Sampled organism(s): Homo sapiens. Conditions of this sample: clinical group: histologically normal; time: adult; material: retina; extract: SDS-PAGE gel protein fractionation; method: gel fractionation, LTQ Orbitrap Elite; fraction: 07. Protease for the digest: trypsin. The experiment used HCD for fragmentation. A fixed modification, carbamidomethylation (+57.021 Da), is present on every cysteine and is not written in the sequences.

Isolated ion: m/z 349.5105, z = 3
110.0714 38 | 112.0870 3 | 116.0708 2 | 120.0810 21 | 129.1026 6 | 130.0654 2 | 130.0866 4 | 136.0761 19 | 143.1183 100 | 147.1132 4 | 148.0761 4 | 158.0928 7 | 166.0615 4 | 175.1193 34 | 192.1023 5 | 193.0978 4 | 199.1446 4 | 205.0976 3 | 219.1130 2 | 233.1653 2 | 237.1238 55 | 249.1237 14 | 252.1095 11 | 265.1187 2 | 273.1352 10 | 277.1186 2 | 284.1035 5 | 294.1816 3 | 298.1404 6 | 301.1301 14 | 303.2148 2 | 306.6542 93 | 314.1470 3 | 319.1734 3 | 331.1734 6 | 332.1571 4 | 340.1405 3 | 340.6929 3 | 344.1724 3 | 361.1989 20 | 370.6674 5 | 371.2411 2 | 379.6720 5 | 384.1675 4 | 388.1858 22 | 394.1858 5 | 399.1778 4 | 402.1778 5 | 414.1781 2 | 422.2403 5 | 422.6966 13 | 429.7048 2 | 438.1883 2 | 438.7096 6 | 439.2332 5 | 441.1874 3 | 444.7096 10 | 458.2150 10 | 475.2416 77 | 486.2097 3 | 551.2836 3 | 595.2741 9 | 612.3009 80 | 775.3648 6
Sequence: AVTYHNWR
Confidence: 99%
Protein match: Cone cGMP-specific 3',5'-cyclic phosphodiesterase subunit alpha' (PDE6C, P51160)
Location: 558-565
Protein's organism: Homo sapiens
Measured neutral mass: 1045.510 Da
Residues the ladder does not order: A1-V2
Marked peaks:
- y1+, 175.12
- y2+, 361.20
- y3+, 475.24
- y4+, 612.30
- y4++, 306.65
- y5+, 775.36
- y5++, 388.19
- y6++, 438.71
- y1-NH3+, 158.09
- y2-NH3+, 344.17
- y3-NH3+, 458.22
- y4-NH3+, 595.27
- y4-NH3++, 298.14
- y5-NH3++, 379.67
- y6-H2O++, 429.70
- a2+, 143.12
- int. TY-CO, 237.12
- int. HN, 252.11
- int. TY, 265.12
- int. YH-CO, 273.14
- int. YH, 301.13
- int. TYH-H2O, 384.17
- int. TYH, 402.18
- int. HNW, 438.19
- immonium H, 110.07
- immonium R-NH3, 112.09
- immonium Y, 136.08